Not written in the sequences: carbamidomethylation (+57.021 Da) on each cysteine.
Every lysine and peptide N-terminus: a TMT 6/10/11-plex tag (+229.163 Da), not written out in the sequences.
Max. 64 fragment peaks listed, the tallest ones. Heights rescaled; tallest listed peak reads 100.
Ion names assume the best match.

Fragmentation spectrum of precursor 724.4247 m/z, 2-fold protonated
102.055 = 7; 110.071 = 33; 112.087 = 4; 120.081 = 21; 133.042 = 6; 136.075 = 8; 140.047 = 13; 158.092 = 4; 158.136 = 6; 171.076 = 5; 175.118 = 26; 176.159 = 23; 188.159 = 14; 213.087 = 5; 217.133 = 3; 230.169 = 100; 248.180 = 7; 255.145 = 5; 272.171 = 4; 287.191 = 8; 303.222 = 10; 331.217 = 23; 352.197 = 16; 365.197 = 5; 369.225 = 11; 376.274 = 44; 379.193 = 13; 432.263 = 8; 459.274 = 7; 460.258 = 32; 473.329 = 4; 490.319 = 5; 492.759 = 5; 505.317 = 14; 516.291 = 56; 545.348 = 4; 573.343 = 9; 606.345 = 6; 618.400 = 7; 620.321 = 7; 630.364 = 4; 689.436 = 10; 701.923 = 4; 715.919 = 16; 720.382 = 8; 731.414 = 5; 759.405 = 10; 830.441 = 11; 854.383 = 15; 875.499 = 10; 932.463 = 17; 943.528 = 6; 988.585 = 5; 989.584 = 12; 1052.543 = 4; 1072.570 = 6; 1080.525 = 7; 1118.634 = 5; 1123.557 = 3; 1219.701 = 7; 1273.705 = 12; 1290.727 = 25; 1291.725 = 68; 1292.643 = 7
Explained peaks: 376.274 y1 +K; 505.317 y2 +E; 618.400 y3 +L; 689.436 y4 +A; 875.499 y6 +GE; 988.585 y7 +L; 331.217 b1 +T; 460.258 b2 +E; 573.343 b3 +L; 630.364 b4 +G; 759.405 b5 +E; 830.441 b6 +A; 943.528 b7 +L; 1072.570 b8 +E; 303.222 a1; 432.263 a2; 545.348 a3; 731.414 a5; 102.055 immonium E; 230.169 whole tag
Match: TELGEALEK [0.99]
PTMs: only the fixed ones; Molecular formula: C58[13C]8H112N12[15N]2O21; Monoisotopic mass: 1446.8336 Da; Precursor mass error: +0.9 ppm; Matched intensity: 37%; Bond coverage: 8 of 8; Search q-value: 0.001; Taxon: Nematostella vectensis; Measured neutral mass: 1446.835 Da; Residues the ladder does not order: none

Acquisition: Sample: Nematostella vectensis. Sample conditions: material: decellularized mesoglea (extracellular matrix). The sample was digested using trypsin. MS/MS acquired on Q Exactive.